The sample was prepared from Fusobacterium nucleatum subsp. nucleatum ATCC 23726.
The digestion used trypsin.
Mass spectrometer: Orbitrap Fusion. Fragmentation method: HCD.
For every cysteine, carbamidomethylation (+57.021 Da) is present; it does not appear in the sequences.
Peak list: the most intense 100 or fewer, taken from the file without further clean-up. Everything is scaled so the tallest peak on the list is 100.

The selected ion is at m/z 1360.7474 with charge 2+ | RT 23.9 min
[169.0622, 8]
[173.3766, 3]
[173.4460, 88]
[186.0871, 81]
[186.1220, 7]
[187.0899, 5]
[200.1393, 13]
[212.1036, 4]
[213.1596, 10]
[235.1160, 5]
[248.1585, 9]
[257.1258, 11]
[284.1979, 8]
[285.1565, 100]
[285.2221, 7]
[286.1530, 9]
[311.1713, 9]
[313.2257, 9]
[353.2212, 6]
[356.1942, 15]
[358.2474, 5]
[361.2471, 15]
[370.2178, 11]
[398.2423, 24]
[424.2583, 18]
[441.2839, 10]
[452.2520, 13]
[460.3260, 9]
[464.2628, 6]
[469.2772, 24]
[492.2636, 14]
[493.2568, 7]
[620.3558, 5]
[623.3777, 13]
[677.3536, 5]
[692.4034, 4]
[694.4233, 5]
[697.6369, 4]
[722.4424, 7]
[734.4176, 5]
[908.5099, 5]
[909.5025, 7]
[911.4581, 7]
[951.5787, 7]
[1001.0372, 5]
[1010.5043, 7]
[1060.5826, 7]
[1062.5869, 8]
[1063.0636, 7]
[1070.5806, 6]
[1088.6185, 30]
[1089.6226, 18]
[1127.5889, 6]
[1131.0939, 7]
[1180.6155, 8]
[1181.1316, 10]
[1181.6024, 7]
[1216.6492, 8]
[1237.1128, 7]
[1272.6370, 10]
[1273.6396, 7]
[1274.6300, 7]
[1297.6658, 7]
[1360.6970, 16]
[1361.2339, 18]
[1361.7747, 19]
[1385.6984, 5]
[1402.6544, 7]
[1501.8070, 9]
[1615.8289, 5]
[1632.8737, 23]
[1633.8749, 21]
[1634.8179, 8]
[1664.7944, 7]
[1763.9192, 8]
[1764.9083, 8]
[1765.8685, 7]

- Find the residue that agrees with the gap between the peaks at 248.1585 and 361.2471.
  Gap: 113.0886 | Match: leucine or isoleucine (L/I) | Residue mass: 113.0841

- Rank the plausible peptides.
    GQVLAKPGSIHPHTNFKGEVYVLTK	0.99

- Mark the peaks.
  169.06 b2-NH3, 186.09 b2, 186.12 int. KG, 187.09 b2+i, 200.14 int. AK, 213.16 int. VL, 248.16 y2, 284.20 int. VLA, 285.16 b3, 313.23 int. LAK, 361.25 y3, 398.24 b4, 441.28 a5, 452.25 b5-NH3, 469.28 b5, 623.38 y5, 694.42 b7, 722.44 y6, 734.42 b8-NH3, 908.51 y8, 951.58 b10, 1088.62 b11, 1089.62 b11+i, 1131.09 b21²⁺, 1180.62 b22²⁺, 1615.83 y14-NH3, 1632.87 y14, 1633.87 y14+i

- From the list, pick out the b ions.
  b2, b3, b4, b5, b7, b10, b11, b21 and b22.

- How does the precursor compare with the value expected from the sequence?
  Theoretical m/z = 1360.7478, thus error = -0.3 ppm.

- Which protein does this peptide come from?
  Elongation factor Tu (tuf, Q8R603), residues 290 to 314.

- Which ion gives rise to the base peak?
  Assignment for m/z 285.1565: b3, i.e. the first 3 residues (GQV), charge 1+.